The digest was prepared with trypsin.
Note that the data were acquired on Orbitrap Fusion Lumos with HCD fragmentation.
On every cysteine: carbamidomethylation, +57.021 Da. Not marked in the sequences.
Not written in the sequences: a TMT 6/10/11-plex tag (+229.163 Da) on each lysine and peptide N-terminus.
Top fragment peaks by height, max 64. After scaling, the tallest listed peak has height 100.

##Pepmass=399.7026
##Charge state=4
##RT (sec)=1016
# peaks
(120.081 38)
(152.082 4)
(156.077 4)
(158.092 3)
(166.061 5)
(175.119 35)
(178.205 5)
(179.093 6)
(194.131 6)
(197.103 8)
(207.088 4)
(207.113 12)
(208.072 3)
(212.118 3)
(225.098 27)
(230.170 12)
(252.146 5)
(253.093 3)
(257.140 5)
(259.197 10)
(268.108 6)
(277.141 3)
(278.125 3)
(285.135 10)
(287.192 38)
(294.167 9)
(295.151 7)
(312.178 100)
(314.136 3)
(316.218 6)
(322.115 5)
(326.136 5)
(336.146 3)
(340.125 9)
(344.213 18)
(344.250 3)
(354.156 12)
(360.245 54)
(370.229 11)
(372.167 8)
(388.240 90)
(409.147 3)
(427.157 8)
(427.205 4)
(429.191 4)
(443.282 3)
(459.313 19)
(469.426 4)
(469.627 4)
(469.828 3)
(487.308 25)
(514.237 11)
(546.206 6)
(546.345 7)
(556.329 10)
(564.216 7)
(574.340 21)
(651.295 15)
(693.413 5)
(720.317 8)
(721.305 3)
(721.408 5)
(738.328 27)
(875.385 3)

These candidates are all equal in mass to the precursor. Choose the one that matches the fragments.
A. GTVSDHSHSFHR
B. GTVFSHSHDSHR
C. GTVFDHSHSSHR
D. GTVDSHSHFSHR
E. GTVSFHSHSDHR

E, that is, GTVSFHSHSDHR. Matching b and y ions: 6 for A, 10 for B, 5 for C, 5 for D and 12 for E.

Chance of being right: 99%
Peak identities: 120.08 immonium F, 158.09 y1-NH3+, 175.12 y1+, 197.10 internal HS-CO, 207.09 internal HS-H2O, 225.10 internal HS, 230.17 intact tag, 253.09 internal DH, 257.14 internal FH-CO, 259.20 a1+, 278.13 y9++++, 285.14 internal FH, 287.19 b1+, 294.17 y2-H2O+, 295.15 y2-NH3+, 312.18 y2+, 322.12 internal HSD-H2O, 340.13 internal HSD, 354.16 internal SFH-H2O, 360.25 a2+, 370.23 b2-H2O+, 372.17 internal SFH, 388.24 b2+, 427.16 internal SHSD, 427.21 y3+, 429.19 y7-H2O++, 459.31 a3+, 487.31 b3+, 514.24 y4+, 546.35 a4+, 556.33 b4-H2O+, 574.34 b4+, 651.30 y5+, 693.41 a5+, 720.32 y6-H2O+, 721.31 y6-NH3+, 721.41 b5+, 738.33 y6+, 875.39 y7+